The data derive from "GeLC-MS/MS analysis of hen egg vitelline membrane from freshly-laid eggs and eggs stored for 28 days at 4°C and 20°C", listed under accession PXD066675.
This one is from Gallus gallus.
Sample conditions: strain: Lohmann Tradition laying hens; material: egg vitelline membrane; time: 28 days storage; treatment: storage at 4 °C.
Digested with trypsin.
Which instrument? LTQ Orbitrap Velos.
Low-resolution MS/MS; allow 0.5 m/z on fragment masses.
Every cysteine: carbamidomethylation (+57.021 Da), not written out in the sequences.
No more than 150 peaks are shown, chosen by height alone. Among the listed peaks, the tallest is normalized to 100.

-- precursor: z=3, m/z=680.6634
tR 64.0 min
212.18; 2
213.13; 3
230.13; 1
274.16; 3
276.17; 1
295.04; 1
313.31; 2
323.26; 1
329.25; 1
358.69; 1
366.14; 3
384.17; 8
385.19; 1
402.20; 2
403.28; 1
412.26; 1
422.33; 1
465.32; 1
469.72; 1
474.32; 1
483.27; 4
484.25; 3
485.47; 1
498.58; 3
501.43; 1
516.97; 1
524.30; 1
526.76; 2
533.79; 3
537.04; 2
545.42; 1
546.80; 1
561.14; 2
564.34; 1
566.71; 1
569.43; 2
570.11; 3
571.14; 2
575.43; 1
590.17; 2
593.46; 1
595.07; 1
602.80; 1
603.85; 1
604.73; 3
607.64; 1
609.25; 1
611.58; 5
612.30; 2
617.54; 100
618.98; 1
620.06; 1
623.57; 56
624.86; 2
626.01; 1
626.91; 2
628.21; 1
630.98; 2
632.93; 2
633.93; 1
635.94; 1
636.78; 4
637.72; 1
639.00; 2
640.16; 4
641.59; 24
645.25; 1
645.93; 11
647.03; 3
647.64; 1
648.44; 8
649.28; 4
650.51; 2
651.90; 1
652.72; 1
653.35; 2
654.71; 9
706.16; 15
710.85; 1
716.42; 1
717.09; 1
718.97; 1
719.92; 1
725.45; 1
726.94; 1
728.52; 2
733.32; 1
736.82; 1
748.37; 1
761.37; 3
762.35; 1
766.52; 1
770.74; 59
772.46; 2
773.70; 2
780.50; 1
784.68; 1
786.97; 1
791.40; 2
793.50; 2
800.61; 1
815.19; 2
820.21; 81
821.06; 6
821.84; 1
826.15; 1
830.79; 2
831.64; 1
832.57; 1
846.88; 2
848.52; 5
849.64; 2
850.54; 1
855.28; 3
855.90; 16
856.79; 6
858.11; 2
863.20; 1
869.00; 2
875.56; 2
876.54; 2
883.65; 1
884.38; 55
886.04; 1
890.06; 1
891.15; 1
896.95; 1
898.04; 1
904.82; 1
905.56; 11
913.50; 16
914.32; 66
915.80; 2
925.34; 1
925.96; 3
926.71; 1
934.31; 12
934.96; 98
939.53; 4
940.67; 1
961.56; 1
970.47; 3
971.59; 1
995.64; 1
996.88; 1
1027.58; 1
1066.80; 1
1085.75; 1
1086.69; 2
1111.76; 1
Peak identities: y(7) 848.52, y(9)²⁺ +AF 533.79, y(11)²⁺ +AA 604.73, y(12)²⁺ +S 648.44, y(13)²⁺ +D 706.16, y(14)²⁺ +E 770.74, y(15)²⁺ +V 820.21, y(16)²⁺ +A 855.90, y(17)²⁺ +G 884.38, y(18)²⁺ +T 934.31, y(18)³⁺ 623.57, b(3) +TAT 274.16, b(5)-H2O 384.17, b(6)-H2O 483.27, b(7)-H2O 612.30, b(5)-H2O isotope 385.19, y(7) isotope 849.64
Hits:
* TATGAVEDSAAAFGNSWKTR: near certain
Mods: none
Chemical formula: C87H134N26O31
Precursor error: -1.2 ppm
Share of listed intensity explained: 38%
Bonds covered: 10 of 19
Precursor neutral mass: 2038.968 Da